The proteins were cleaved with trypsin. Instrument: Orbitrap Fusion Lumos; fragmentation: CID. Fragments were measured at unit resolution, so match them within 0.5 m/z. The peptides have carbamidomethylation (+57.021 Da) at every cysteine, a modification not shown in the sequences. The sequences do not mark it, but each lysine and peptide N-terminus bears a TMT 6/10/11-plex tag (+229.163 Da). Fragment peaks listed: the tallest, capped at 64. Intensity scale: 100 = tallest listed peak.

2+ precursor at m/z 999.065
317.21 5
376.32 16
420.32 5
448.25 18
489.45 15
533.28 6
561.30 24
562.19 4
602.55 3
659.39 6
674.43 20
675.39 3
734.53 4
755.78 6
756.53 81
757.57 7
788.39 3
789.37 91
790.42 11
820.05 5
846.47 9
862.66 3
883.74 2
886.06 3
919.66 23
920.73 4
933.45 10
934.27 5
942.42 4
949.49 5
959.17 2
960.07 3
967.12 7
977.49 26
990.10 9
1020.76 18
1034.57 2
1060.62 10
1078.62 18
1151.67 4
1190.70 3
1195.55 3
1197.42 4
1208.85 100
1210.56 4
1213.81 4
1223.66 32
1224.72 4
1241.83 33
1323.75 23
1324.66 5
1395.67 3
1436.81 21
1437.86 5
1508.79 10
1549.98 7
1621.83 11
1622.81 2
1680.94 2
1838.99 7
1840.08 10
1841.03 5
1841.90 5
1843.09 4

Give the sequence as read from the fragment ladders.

In neutral form, the 2+ precursor at m/z 999.065 has a mass of 1996.115 Da.

Series: y; read from: C-terminus; start: water plus a proton (19.018):
y1 376.32: +357.30 = K(+229.16)
y2 489.45: +113.13 = L/I
y3 602.55: +113.10 = L/I
y4 659.39: +56.84 = G
y5 756.53: +97.14 = P
y6 919.66: +163.13 = Y
y7 1020.76: +101.10 = T
y8 1151.67: +130.91 = M
y9 1208.85: +57.18 = G
y10 1323.75: +114.90 = D
y11 1436.81: +113.06 = L/I
y12 1549.98: +113.17 = L/I
y13 1680.94: +130.96 = M
From: last y ion; to: whole peptide (MH+); difference: 316.18 = S with the terminal +229.16

From the N-terminus, the b series, with one proton (1.007) as its origin:
b1 317.21: +316.20 = S with the terminal +229.16
b2 448.25: +131.04 = M
b3 561.30: +113.05 = L/I
b4 674.43: +113.13 = L/I
b5 789.37: +114.94 = D
b6 846.47: +57.10 = G
b7 977.49: +131.02 = M
b8 1078.62: +101.13 = T
b9 1241.83: +163.21 = Y
b11 1395.67: +153.84 = a gap, perhaps G + P
b12 1508.79: +113.12 = L/I
b13 1621.83: +113.04 = L/I
Taking water and the last b ion from MH+ leaves 357.28 = K(+229.16)

Matched peptide: SMIIDGMTYPGIIK. Calculated mass: 1996.114 Da. Caveat: nothing in these steps tells L from I.

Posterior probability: 99%
Fragment assignments: 1208.85 = y9, 789.37 = b5, 756.53 = y5, 1241.83 = b9, 1223.66 = b9-H2O, 977.49 = b7, 561.30 = b3, 1323.75 = y10, 919.66 = y6, 1436.81 = y11, 674.43 = b4, 448.25 = b2, 1020.76 = y7, 1078.62 = b8, 376.32 = y1, 489.45 = y2, 790.42 = b5 isotope, 1621.83 = b13, 1508.79 = b12, 1060.62 = b8-H2O, 990.10 = parent-H2O++, 846.47 = b6, 1549.98 = y12, 757.57 = y5 isotope, 659.39 = y4, 533.28 = a3, 949.49 = a7, 1324.66 = y10 isotope, 420.32 = a2, 317.21 = b1, 1437.86 = y11 isotope, 1151.67 = y8, 1224.72 = b9-H2O isotope, 562.19 = b3 isotope, 920.73 = y6 isotope, 675.39 = b4 isotope, 602.55 = y3, 1190.70 = y9-H2O, 1395.67 = b11, 1622.81 = b13 isotope, 1680.94 = y13